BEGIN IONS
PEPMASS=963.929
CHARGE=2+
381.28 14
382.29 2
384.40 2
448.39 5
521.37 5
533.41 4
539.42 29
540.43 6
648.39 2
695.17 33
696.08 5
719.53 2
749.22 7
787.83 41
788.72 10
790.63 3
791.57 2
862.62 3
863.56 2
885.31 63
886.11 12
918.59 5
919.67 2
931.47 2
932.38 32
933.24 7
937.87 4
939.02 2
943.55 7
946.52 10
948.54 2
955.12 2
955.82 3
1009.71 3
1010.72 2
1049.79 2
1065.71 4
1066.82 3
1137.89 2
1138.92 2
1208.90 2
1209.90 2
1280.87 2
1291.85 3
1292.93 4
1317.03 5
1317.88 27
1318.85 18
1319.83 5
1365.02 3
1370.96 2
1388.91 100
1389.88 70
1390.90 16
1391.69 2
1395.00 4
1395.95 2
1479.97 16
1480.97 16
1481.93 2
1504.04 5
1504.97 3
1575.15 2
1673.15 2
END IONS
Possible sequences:
1. TGPPADPPEFGAAADGDADR (prob. 0.99)
Modified residues: none | Elemental formula: C81H119N23O32 | Share of listed intensity explained: 59% | Bonds covered: 10 of 19 | Neutral mass: 1925.843 Da | Stretches of unproven order: T1-G2, A5-D6, P8-E9, G11-A12, G16-R20
Ions assigned: 521.37: b6-H2O | 533.41: y5 | 539.42: b6 | 540.43: b6 iso1 | 648.39: y6 | 695.17: y14++ | 719.53: y7 | 787.83: y16++ | 790.63: y8 | 862.62: b9 | 863.56: b9 iso1 | 885.31: y18++ | 918.59: y10 | 919.67: y10 iso1 | 955.12: parent-H2O++ | 1009.71: b10 | 1065.71: y11 | 1291.85: y13 | 1388.91: y14 | 1389.88: y14 iso1 | 1395.00: b15 | 1395.95: b15 iso1

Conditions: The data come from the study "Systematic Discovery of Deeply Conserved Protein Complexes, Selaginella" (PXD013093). Sample source (organism): Selaginella moellendorffii. Experimental condition: run type: fraction series; material: green tissue; extract: native protein extract, size exclusion chromatography; fraction: SEC fraction 23. enzyme=trypsin. Acquisition was done on Orbitrap Fusion Lumos. Fragment masses are of low resolution, good to about 0.5 m/z.